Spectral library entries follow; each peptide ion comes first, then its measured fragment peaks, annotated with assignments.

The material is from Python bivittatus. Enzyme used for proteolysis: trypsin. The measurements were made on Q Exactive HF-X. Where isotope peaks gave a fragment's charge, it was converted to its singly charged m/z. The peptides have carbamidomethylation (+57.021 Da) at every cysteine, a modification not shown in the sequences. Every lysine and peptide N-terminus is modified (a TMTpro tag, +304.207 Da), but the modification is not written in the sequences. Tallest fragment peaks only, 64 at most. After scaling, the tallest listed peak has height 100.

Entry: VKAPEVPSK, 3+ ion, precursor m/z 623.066
110.072	28	?
120.081	6	?
136.076	6	?
175.119	8	?
179.170	4	?
227.103	7	int PE
230.170	29	?
232.177	6	?
233.180	10	?
305.215	25	cleaved tag
323.225	21	?
361.232	4	?
376.288	9	a1
388.290	13	?
404.283	18	b1
418.299	6	?
426.283	4	?
451.320	30	y1
461.820	4	?
475.269	5	?
480.285	6	?
538.353	11	y2
550.343	5	?
635.405	95	y3
678.457	5	?
681.465	4	?
734.474	14	y4
747.487	8	?
751.501	4	?
752.503	9	?
804.444	3	?
829.513	5	?
836.587	24	b2
879.628	10	a3
907.622	37	b3
918.560	12	?
950.627	9	?
960.570	29	y6
973.582	4	?
978.597	6	?
1031.605	8	y7
1044.652	4	?
1049.670	5	?
1072.650	11	?
1075.662	19	?
1105.722	11	a5
1133.718	67	b5
1180.746	4	?
1204.792	17	a6
1232.786	44	b6
1307.782	3	?
1463.911	7	y8
1474.867	4	?
1480.887	4	?
1545.908	27	?
1552.929	12	?
1554.941	6	?
1556.946	20	?
1562.979	6	?
1635.008	4	?
1689.018	5	?
1693.043	5	?
1706.045	51	?
1711.061	100	?
Match confidence: almost certain

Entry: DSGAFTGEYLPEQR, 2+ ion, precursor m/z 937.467
110.072	8	?
120.081	4	imm F
136.076	6	imm Y
138.055	5	?
157.108	2	y1-H2O
158.092	4	y1-NH3
168.066	3	?
173.150	2	?
175.119	18	y1
179.170	3	?
227.103	4	?
230.170	16	?
232.177	4	?
233.180	7	?
286.151	4	y2-NH3
289.162	3	?
303.178	20	y2
305.214	17	cleaved tag
323.225	19	?
357.176	4	?
376.288	3	?
388.288	4	?
390.303	4	?
418.298	7	?
420.241	15	b1
434.257	3	?
451.320	17	?
507.273	3	b2
512.246	8	y4-NH3
520.831	2	?
522.356	3	?
529.273	15	y4
543.319	3	?
548.371	3	?
635.330	6	b4
701.382	3	?
748.417	4	?
782.399	9	b5
805.418	13	y6
874.443	2	?
874.531	5	?
877.425	7	?
920.503	5	?
921.484	4	?
928.962	5	?
991.480	4	y8
998.490	17	?
1069.512	12	b8
1092.531	7	y9
1232.574	16	b9
1240.604	5	?
1329.817	18	?
1345.660	8	b10
1368.659	4	?
1455.693	38	?
1570.720	4	?
1645.767	4	?
1696.768	8	?
1700.783	11	?
1713.789	63	?
1717.802	100	?
1745.791	3	?
1811.044	7	?
1830.907	4	?
Match confidence: almost certain